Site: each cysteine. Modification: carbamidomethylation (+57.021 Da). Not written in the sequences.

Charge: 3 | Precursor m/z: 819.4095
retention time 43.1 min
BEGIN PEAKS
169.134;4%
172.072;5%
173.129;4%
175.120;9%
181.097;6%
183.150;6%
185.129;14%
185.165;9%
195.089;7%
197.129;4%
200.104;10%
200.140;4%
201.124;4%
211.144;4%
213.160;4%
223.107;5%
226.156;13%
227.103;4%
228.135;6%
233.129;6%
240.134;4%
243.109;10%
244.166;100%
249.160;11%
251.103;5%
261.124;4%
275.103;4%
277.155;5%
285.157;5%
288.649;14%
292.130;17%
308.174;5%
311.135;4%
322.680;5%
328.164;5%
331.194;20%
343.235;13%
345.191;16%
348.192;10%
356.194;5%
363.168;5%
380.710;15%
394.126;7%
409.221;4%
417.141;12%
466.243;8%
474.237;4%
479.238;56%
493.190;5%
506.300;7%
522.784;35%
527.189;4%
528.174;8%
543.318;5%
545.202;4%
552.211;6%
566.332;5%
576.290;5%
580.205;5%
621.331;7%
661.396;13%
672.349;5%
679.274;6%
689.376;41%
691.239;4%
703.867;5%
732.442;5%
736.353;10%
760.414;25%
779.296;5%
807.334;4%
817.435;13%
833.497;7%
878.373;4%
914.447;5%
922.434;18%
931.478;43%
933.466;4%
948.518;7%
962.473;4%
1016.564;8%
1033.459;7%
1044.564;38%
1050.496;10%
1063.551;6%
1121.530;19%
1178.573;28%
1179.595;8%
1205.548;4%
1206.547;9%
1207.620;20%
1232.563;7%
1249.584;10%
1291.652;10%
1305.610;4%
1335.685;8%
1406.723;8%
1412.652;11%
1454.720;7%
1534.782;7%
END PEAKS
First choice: HGLGNPIAGNLYQAQWDDYVPK (high, 99%)
Precursor error: +5.9 ppm | Measured neutral mass: 2455.207 Da
Explained peaks: internal-VP-CO at 169.134 | internal-GN at 172.072 | internal-PI-CO at 183.150 | internal-IA at 185.129 | b2 at 195.089 | internal-VP at 197.129 | internal-QA at 200.104 | internal-NL-CO at 200.140 | internal-PI at 211.144 | y2-H2O at 226.156 | internal-NL at 228.135 | internal-AGN at 243.109 | y2 at 244.166 | internal-LY-CO at 249.160 | internal-LY at 277.155 | internal-LGN at 285.157 | b6 2+ at 288.649 | internal-YQ at 292.130 | b3 at 308.174 | internal-QAQ at 328.164 | y3 at 343.235 | b7 2+ at 345.191 | internal-IAGN at 356.194 | internal-YQA at 363.168 | b8 2+ at 380.710 | internal-DDY at 394.126 | b9 2+ at 409.221 | internal-WDD at 417.141 | b10 2+ at 466.243 | b5 at 479.238 | y4 at 506.300 | b11 2+ at 522.784 | internal-QWDD at 545.202 | internal-PIAGNL at 566.332 | b6 at 576.290 | internal-WDDY at 580.205 | y5 at 621.331 | b7-NH3 at 672.349 | b7 at 689.376 | b14 2+ at 703.867 | y6 at 736.353 | b8 at 760.414 | b9 at 817.435 | b10-NH3 at 914.447 | y7 at 922.434 | b10 at 931.478 | a11 at 1016.564 | y8-NH3 at 1033.459 | b11 at 1044.564 | y8 at 1050.496 | y9 at 1121.530 | b12 at 1207.620 | y10-NH3 at 1232.563 | y10 at 1249.584 | b13 at 1335.685 | b14 at 1406.723 | y11 at 1412.652 | b15 at 1534.782

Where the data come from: Digested with trypsin. Instrument of acquisition: Q Exactive HF.